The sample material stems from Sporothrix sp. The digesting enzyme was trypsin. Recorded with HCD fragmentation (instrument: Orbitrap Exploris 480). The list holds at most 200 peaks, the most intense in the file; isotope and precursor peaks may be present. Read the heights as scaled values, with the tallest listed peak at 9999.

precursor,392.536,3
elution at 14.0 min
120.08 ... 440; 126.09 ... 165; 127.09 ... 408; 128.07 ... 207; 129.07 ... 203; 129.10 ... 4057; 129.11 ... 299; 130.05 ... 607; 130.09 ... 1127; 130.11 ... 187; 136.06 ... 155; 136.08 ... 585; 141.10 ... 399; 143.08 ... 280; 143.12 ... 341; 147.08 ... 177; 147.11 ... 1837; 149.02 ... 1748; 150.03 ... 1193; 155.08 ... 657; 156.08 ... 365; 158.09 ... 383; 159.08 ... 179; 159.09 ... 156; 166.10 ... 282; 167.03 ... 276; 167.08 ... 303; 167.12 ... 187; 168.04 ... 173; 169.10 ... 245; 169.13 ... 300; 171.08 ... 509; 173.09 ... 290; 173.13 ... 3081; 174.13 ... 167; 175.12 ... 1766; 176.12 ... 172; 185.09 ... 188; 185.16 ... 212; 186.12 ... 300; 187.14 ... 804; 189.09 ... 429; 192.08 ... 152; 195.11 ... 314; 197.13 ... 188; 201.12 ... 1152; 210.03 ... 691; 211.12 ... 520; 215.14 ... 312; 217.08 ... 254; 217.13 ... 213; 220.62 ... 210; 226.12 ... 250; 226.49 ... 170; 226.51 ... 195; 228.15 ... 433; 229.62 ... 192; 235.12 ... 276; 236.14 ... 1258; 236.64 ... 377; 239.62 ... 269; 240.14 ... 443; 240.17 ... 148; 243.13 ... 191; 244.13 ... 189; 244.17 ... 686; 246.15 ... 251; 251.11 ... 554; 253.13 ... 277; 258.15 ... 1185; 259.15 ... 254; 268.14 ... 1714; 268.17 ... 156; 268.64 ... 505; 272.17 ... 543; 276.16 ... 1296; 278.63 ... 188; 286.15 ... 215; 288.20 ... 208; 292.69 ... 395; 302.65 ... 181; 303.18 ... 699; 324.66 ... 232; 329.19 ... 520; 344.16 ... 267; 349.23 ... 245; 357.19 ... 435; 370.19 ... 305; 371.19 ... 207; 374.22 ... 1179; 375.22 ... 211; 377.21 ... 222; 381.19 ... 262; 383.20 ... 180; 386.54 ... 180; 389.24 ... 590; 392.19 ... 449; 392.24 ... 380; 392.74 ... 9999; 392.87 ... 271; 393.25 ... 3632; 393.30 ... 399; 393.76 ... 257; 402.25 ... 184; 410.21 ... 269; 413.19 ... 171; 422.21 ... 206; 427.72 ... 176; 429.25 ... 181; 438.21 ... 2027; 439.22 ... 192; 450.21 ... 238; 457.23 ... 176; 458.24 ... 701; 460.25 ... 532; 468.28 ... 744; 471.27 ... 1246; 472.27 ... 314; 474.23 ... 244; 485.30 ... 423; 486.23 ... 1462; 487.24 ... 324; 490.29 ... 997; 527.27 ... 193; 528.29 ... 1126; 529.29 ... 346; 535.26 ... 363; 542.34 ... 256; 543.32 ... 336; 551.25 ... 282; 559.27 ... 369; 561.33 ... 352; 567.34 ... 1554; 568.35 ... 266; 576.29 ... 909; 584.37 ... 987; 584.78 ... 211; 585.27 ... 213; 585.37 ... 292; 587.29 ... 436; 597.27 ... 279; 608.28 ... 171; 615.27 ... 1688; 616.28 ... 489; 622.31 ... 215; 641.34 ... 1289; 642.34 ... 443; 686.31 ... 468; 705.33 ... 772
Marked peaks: y1 (147.11), y2 (276.16), y3 (389.24), y4 (490.29), y5 (561.33), y7 2+ (410.21), b2 (228.15), b3 (357.19), b4 (486.23), b5 (615.27), b6 (686.31), y1-H2O (129.10), y1-NH3 (130.09), y2-H2O (258.15), y5-H2O (543.32), b2-NH3 (211.12), b5-H2O (597.27), a3 (329.19), a4 (458.24), prec-H2O 3+ (386.54), R immonium (129.11), y2-H2O isotope (259.15)
Leading candidate: AREEEATIEK, 0.99
Molecular formula: C48H82N14O20; Intensity explained: 22%; Bond coverage: 8 of 9; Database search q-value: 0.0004; Measured neutral mass: 1174.586 Da; Order taken from the database: A1-R2